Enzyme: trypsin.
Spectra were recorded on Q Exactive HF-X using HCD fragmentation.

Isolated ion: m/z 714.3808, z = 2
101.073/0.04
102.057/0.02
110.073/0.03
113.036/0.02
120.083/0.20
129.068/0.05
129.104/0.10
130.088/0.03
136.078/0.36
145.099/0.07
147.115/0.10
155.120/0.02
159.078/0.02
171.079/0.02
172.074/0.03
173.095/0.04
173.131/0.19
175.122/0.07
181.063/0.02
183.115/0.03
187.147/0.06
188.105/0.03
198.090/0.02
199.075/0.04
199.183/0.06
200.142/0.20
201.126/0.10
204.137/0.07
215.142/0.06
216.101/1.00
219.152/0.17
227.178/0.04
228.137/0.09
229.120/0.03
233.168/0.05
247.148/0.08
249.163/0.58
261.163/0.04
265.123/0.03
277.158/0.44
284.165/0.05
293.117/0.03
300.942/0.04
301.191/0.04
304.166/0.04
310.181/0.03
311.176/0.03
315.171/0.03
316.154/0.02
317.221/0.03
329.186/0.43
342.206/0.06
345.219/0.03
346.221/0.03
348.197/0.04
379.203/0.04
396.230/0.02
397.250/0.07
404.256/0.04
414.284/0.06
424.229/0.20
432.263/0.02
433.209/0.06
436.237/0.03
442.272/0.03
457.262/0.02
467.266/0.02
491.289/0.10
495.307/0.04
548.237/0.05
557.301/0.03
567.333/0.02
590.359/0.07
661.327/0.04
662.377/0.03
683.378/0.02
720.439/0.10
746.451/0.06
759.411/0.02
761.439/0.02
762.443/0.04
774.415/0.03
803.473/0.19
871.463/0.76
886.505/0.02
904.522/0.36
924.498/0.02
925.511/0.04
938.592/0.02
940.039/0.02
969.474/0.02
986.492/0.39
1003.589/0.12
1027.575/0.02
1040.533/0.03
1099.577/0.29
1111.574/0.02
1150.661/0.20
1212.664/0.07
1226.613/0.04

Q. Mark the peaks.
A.
| m/z | ion |
|---|---|
| 175.122 | y1 |
| 304.166 | y2 |
| 433.209 | y3 |
| 548.237 | y4 |
| 661.327 | y5 |
| 774.415 | y6 |
| 871.463 | y7 |
| 436.237 | y7++ |
| 986.492 | y8 |
| 1099.577 | y9 |
| 1212.664 | y10 |
| 216.101 | b2 |
| 329.186 | b3 |
| 442.272 | b4 |
| 557.301 | b5 |
| 969.474 | y8-NH3 |
| 198.090 | b2-H2O |
| 199.075 | b2-NH3 |
| 311.176 | b3-H2O |
| 188.105 | a2 |
| 301.191 | a3 |
| 342.206 | IID internal |
| 102.057 | imm(E) |

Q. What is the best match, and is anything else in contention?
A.
- TNIIDPLLDEER (prob. 99%)
Probable second peptide in the scan: YIFVTGGVVSSLGK, 2+, precursor 713.91. Ions: y1 147.115, y2 204.137, b2 277.158, y3 317.221, y4 404.256, b3 424.229, y5 491.289, y6 590.359, y8 746.451, y9 803.473, y10 904.522, y11 1003.589, y12 1150.661